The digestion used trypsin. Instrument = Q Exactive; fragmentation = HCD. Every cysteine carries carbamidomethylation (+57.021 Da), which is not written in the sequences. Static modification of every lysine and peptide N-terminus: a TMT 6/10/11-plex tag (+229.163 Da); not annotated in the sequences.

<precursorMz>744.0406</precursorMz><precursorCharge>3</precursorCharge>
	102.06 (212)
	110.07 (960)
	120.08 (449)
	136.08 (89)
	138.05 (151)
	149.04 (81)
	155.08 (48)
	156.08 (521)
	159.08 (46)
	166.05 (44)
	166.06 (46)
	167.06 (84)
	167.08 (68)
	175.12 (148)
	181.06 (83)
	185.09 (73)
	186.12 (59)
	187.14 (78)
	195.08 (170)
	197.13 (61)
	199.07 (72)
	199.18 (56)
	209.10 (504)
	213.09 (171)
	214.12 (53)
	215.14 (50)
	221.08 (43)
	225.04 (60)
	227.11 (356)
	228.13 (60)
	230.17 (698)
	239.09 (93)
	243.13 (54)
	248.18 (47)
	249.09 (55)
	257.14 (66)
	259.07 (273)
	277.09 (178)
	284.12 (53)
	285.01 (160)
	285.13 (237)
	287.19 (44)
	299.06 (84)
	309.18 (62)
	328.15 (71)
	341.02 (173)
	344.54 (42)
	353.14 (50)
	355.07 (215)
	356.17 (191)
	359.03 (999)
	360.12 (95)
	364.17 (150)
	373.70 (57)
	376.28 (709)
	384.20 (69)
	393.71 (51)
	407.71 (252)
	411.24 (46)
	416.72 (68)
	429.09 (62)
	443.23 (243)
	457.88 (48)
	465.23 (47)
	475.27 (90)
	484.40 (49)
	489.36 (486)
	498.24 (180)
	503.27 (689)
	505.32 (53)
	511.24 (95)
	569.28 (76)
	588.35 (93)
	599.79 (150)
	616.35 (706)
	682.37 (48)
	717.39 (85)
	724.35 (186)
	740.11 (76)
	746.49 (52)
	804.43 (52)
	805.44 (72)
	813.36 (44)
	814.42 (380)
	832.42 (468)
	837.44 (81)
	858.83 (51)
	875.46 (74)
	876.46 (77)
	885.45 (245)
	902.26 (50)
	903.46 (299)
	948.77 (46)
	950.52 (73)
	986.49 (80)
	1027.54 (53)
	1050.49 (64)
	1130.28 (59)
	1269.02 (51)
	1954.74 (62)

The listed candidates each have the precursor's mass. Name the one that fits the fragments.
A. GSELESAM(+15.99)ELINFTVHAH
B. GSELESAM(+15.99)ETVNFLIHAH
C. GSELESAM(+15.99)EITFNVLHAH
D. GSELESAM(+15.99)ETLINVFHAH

Candidate D. How many b and y ions match? 9 for A, 10 for B, 10 for C and 13 for D.

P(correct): 99%
Peak labels: 110.07 (Imm-H) | 616.35 (b4) | 230.17 (cleaved tag) | 503.27 (b3) | 156.08 (y1) | 209.10 (y2-H2O) | 832.42 (b6) | 120.08 (Imm-F) | 814.42 (b6-H2O) | 227.11 (y2) | 903.46 (b7) | 885.45 (b7-H2O) | 102.06 (Imm-E) | 356.17 (FHA internal) | 724.35 (y6) | 498.24 (NVFH internal) | 364.17 (y3) | 511.24 (y4) | 588.35 (a4) | 475.27 (a3) | 837.44 (y7) | 986.49 (b8-CH4SO) | 876.46 (a7 13C) | 875.46 (a7) | 950.52 (y8) | 384.20 (VFH internal) | 1050.49 (b8) | 804.43 (a6) | 287.19 (b1)